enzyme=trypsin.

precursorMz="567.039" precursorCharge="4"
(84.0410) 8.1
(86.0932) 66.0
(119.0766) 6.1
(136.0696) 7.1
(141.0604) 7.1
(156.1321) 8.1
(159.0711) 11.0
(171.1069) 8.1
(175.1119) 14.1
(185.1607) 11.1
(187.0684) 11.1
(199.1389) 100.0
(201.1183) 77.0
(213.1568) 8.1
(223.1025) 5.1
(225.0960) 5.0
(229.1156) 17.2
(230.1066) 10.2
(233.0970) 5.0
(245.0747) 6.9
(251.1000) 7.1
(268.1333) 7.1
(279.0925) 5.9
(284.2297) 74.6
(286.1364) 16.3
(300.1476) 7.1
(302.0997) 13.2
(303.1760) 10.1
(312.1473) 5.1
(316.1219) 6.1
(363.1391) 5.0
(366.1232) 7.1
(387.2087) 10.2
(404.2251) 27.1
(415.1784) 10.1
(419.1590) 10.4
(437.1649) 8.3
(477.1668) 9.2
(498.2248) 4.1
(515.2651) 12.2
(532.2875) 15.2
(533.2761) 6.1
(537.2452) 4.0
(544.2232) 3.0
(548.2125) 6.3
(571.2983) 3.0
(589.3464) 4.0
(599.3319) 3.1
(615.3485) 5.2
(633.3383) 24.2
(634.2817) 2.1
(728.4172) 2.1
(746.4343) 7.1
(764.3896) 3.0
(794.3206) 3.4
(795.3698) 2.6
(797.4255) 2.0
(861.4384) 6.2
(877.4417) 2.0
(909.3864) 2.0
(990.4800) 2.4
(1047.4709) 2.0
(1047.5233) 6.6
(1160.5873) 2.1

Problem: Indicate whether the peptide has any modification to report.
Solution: None.

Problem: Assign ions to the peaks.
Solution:
303.1760	y3 +GAR
404.2251	y4 +T
532.2875	y5 +Q
633.3383	y6 +T
746.4343	y7 +I
861.4384	y8 +D
990.4800	y9 +E
1047.5233	y10 +G
1160.5873	y11 +L
229.1156	b2 +DI
794.3206	b7
387.2087	y4-NH3
515.2651	y5-NH3
728.4172	y7-H2O
201.1183	a2
286.1364	internal DAV
302.0997	internal GED
366.1232	internal SYD
415.1784	internal LGED
437.1649	internal SYDA

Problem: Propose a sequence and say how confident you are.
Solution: DIESYDAVLVLGEDITQTGAR [0.99]

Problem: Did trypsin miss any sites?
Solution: Missed sites: 0.